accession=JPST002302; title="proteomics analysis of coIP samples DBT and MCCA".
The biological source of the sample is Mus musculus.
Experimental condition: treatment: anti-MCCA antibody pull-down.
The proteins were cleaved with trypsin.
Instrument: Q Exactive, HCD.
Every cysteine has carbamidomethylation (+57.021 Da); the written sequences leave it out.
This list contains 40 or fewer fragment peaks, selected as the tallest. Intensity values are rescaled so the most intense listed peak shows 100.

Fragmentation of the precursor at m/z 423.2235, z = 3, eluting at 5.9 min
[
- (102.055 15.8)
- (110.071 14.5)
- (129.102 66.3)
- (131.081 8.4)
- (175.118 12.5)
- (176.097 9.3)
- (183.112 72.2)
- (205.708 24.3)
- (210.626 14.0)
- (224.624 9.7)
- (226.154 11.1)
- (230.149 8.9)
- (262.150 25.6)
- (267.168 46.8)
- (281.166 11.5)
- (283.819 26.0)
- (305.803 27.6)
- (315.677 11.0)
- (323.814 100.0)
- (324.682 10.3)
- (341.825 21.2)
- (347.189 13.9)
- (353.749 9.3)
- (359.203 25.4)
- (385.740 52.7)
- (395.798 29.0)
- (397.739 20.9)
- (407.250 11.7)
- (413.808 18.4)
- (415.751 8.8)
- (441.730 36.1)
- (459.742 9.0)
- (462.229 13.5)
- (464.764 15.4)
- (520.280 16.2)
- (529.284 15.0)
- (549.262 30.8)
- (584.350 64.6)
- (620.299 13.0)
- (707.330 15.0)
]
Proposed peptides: {"HRGPLSASAESR": "90%"}
Modified residues: none
Molecular formula: C51H86N20O18
Calculated mass: 1266.6429 Da
Mass error: +4.5 ppm
Matched intensity: 20%
Bond coverage: 8 of 11
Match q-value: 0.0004
Protein match: Small ribosomal subunit protein uS9m (Mrps9, Q9D7N3)
Position in protein: 175-186
Taxon: Mus musculus
Observed mass: 1266.649 Da
Order not shown by the fragments: H1-G3, A9-E10
What each peak is: 102.055 [immonium E]; 110.071 [immonium H]; 175.118 [y(1)]; 176.097 [b(3)++]; 224.624 [b(4)++]; 262.150 [y(2)]; 281.166 [b(5)++]; 315.677 [b(6)-H2O++]; 324.682 [b(6)++]; 462.229 [y(4)]; 549.262 [y(5)]; 620.299 [y(6)]; 707.330 [y(7)]